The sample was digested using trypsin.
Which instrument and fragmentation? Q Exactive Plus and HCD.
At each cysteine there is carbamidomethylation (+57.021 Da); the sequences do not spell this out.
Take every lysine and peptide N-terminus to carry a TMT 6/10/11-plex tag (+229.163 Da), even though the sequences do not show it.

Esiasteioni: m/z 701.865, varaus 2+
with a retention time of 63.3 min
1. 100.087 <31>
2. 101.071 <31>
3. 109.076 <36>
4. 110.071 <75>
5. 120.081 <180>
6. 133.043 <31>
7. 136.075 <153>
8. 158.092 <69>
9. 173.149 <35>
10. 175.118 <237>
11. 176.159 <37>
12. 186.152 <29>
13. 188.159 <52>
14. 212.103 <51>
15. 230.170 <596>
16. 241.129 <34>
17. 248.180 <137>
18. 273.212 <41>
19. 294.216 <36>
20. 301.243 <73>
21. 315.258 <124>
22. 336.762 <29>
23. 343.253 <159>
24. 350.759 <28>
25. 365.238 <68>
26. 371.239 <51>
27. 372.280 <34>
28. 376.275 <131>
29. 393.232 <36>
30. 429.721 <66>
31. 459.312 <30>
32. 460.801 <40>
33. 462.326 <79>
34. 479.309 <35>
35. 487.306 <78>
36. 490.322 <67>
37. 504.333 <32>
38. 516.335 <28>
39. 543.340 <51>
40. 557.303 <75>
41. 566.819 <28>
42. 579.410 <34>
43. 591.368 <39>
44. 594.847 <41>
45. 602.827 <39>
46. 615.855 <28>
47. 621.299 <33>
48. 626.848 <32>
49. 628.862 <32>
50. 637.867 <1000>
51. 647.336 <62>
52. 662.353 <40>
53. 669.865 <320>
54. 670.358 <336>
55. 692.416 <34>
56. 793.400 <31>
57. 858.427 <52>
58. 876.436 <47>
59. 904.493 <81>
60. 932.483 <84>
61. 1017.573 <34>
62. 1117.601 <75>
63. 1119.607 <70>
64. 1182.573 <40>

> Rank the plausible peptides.
LFTTM(ox)ELM(ox)R, firm, 98%

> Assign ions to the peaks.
{"175.118": "y1 +R", "343.253": "b1 +L", "490.322": "b2 +F", "591.368": "b3 +T", "692.416": "b4 +T", "158.092": "y1-17", "371.239": "y3-64", "904.493": "b6-64", "1017.573": "b7-64", "315.258": "a1", "462.326": "a2", "669.865": "prec-64^2", "120.081": "imm F", "230.170": "intact tag"}

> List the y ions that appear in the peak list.
y1.

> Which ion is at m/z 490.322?
For m/z 490.322, the assignment is b2: the first 2 residues (LF), charge 1+.

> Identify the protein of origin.
26S proteasome non-ATPase regulatory subunit 12 (Psmd12, Q9D8W5), residues 308 to 316.